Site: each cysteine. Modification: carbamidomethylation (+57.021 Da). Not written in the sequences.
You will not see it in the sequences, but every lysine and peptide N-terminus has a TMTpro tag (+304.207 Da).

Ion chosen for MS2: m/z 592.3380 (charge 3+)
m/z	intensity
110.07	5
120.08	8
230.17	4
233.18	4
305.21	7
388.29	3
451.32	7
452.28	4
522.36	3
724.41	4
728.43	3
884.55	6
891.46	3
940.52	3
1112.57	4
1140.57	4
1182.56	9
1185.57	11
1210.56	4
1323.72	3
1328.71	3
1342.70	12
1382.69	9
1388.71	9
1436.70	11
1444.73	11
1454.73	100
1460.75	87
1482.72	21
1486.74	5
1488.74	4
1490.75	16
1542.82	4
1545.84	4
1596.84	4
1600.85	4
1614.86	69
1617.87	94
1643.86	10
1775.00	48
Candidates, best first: none found
Observed mass: 1773.992 Da

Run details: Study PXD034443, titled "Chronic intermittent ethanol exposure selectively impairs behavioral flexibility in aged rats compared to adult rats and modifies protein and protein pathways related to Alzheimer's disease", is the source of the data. This sample is of Rattus norvegicus origin. Experimental condition: material: hippocampus; time: aged (70 weeks old at start); tmt mix: ethanol gavage and water gavage rats; fraction: 22. Proteins were cut into peptides with trypsin. Source instrument: Q Exactive HF.